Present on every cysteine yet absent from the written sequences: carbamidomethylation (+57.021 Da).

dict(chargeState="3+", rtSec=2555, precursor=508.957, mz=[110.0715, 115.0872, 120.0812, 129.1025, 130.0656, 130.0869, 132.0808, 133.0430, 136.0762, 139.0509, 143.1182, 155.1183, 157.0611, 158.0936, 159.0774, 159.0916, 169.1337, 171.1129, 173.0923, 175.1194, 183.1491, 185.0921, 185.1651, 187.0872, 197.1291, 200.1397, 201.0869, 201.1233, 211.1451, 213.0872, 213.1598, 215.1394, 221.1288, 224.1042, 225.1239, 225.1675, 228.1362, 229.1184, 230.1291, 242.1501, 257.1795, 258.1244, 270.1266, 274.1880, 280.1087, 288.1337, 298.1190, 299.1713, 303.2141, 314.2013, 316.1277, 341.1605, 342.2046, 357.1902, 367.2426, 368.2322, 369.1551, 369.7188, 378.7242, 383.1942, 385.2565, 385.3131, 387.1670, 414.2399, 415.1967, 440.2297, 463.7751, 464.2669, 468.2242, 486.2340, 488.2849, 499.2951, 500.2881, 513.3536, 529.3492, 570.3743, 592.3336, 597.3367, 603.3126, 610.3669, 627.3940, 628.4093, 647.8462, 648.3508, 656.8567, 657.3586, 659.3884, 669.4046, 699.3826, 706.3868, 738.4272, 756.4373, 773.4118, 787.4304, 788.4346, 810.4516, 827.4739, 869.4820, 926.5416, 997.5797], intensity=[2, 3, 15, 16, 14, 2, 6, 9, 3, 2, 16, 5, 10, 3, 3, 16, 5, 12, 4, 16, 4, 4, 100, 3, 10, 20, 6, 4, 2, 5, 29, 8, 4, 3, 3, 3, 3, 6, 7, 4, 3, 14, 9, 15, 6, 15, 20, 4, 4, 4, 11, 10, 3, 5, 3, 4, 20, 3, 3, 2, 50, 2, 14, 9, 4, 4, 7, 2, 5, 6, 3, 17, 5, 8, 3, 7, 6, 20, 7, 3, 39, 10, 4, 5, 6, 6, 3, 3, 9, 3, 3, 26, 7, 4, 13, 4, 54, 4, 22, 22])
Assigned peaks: 303.2141 [y2] | 513.3536 [y4] | 257.1795 [y4(2+)] | 570.3743 [y5] | 627.3940 [y6] | 314.2013 [y6(2+)] | 756.4373 [y7] | 378.7242 [y7(2+)] | 827.4739 [y8] | 414.2399 [y8(2+)] | 926.5416 [y9] | 463.7751 [y9(2+)] | 997.5797 [y10] | 499.2951 [y10(2+)] | 592.3336 [y11(2+)] | 656.8567 [y12(2+)] | 706.3868 [y13(2+)] | 213.1598 [b2] | 342.2046 [b3] | 129.1025 [y1-H2O] | 130.0869 [y1-NH3] | 200.1397 [y3-NH3(2+)] | 610.3669 [y6-NH3] | 738.4272 [y7-H2O] | 369.7188 [y7-H2O(2+)] | 810.4516 [y8-NH3] | 647.8462 [y12-H2O(2+)] | 185.1651 [a2] | 143.1182 [int(AV-CO)] | 171.1129 [int(AV)] | 173.0923 [int(AE-CO)] | 183.1491 [int(PI-CO)] | 201.0869 [int(AE)] | 201.1233 [int(VE-CO)] | 211.1451 [int(PI)] | 229.1184 [int(VE)] | 230.1291 [int(WA-CO)] | 242.1501 [int(AVA)] | 258.1244 [int(WA)] | 288.1337 [int(EW-CO)] | 298.1190 [int(EW-H2O)] | 316.1277 [int(EW)] | 357.1902 [int(WAV)] | 367.2426 [int(PIR)] | 369.1551 [int(EWA-H2O)] | 387.1670 [int(EWA)] | 415.1967 [int(VEW)] | 486.2340 [int(VEWA)] | 159.0916 [immonium W] | 648.3508 [y12-H2O(2+)+i] | 657.3586 [y12(2+)+i]
Best candidate: LVEWAVAEGGPIRK (99%)
Modified residues: none | Elemental formula: C70H113N19O19 | Calculated monoisotopic mass: 1523.8460 Da | Residues the ladder does not order: P11-I12, R13-K14

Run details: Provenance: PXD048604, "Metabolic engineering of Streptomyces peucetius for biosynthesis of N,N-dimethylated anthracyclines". The origin of the sample is Streptomyces peucetius subsp. caesius. The protein sample was treated with trypsin for digestion. MS2 spectra: HCD, acquired on Q Exactive HF.